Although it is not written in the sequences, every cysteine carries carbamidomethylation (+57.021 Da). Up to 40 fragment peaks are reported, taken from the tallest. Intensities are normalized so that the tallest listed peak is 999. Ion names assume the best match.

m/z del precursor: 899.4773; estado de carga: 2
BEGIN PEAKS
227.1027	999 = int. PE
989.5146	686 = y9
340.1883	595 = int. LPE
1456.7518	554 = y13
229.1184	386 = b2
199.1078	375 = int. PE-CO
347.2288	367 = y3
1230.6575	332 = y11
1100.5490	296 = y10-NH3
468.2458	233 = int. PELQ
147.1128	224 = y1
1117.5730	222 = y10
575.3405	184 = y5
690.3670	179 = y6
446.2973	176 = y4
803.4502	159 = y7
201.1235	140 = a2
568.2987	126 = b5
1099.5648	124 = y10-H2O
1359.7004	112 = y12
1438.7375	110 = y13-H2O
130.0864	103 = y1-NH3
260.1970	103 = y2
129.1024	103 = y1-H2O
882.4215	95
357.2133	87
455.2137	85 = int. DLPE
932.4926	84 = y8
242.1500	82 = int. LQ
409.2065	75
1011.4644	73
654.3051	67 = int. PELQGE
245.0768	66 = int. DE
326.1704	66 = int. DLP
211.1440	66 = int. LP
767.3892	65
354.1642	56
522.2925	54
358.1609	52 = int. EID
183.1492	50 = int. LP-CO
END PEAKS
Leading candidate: LDLPELQGEIDEVSIK 99%
Modified residues: none | Precursor error: -0.4 ppm | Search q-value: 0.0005 | Stretches of unproven order: L1-D2

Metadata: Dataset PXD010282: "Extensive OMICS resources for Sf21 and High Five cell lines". Species in the dataset: Spodoptera frugiperda and Trichoplusia ni. Sample conditions: strain: Sf21; material: cells; extract: tryptic peptides, high pH reversed-phase prefractionated; method: MaxQuant Andromeda peak list, HCD FTMS. Enzyme used for proteolysis: trypsin. Fragment m/z values are singly charged equivalents where a charge could be assigned, and as recorded otherwise.